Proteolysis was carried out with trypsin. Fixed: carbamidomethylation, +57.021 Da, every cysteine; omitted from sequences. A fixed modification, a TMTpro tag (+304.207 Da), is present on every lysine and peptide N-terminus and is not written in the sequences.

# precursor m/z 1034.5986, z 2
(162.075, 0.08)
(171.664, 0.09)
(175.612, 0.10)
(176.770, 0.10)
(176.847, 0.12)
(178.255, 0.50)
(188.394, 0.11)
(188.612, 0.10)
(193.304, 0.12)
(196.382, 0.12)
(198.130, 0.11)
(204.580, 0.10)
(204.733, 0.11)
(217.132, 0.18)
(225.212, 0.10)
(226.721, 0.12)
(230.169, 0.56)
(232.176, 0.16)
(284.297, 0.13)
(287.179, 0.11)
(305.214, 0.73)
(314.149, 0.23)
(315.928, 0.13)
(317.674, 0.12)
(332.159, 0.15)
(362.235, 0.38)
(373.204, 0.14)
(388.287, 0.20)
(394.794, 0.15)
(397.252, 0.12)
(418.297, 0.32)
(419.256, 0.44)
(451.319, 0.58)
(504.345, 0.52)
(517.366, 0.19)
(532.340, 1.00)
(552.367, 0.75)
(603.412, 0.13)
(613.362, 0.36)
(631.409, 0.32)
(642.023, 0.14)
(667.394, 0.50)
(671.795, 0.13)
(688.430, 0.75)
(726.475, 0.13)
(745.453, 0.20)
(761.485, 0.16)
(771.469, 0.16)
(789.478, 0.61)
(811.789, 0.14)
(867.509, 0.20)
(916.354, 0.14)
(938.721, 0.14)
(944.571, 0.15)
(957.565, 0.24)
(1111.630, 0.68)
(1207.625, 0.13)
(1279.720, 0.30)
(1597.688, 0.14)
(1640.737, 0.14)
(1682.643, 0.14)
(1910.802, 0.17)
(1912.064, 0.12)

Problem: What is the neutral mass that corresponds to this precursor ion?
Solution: Result 2067.183 Da; calc: (m/z − 1.00728) × 2.

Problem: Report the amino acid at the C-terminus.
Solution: The residue is lysine (K).

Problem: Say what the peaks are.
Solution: 451.319 y1 +K | 552.367 y2 +T | 667.394 y3 +D | 867.509 y5 +SI | 1111.630 y7 +PF | 1279.720 y9 +PA | 362.235 b1 +G | 419.256 b2 +G | 532.340 b3 +L | 631.409 b4 +V | 688.430 b5 +G | 789.478 b6 +T | 957.565 b8 +PA | 771.469 b6-H2O | 504.345 a3 | 603.412 a4 | 761.485 a6 | 314.149 PFS-H2O internal | 332.159 PFS internal | 305.214 intact tag

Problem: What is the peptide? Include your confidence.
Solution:
1) GGLVGTPAPFSIDTK [99%]

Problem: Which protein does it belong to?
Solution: Filamin-C (FLNC, Q14315), residues 1074 to 1088.

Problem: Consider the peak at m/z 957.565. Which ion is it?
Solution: The identity of the m/z 957.565 peak is b8: the first 8 residues (GGLVGTPA), charge 1+.